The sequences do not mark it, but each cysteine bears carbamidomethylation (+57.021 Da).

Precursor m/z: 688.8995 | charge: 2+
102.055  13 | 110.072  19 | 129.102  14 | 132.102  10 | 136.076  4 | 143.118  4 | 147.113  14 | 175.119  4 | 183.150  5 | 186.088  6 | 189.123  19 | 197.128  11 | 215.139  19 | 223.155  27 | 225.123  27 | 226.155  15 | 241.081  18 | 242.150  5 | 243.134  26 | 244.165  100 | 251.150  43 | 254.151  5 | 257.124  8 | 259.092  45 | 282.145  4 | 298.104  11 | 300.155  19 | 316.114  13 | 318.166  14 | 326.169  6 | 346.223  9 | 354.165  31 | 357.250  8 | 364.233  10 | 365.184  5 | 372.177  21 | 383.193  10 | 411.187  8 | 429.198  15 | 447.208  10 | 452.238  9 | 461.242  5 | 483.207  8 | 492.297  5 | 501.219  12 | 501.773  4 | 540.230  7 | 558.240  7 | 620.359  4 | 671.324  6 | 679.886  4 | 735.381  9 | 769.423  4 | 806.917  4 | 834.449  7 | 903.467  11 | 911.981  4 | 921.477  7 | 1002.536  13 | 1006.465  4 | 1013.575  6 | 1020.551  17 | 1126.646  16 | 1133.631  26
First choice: HLIQQDVSVIPK [confident, 99%]
PTMs: none
Chemical formula: C62H105N17O18
Theoretical neutral mass: 1375.7823 Da
Explained intensity: 49%
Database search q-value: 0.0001
Source protein: NADP-dependent oxidoreductase domain-containing protein (PSYICH_LOCUS10768, A0A9P0D1Q9)
Position in protein: 260-271
Protein's organism: Psylliodes chrysocephalus
Observed mass: 1375.784 Da
Order taken from the database: H1-L2
What each peak is:
* 110.072 = immonium H
* 129.102 = y1-H2O
* 147.113 = y1
* 223.155 = a2
* 226.155 = y2-H2O
* 242.150 = IQ internal
* 244.165 = y2
* 251.150 = b2
* 257.124 = QQ internal
* 346.223 = b3-H2O
* 357.250 = y3
* 364.233 = b3
* 452.238 = b8-H2O 2+
* 461.242 = b8 2+
* 492.297 = b4
* 501.773 = b9-H2O 2+
* 620.359 = b5
* 679.886 = p-H2O 2+
* 735.381 = b6
* 834.449 = b7
* 903.467 = b8-H2O
* 921.477 = b8
* 1002.536 = b9-H2O
* 1013.575 = y9
* 1020.551 = b9
* 1126.646 = y10
* 1133.631 = b10

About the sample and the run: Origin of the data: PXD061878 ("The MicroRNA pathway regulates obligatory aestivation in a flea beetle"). Sample from Psylliodes chrysocephalus. Experimental condition: material: whole body, adult females (pool of 4). Proteolytic enzyme: trypsin. Peptides were fragmented with HCD and the spectra were recorded on Q Exactive.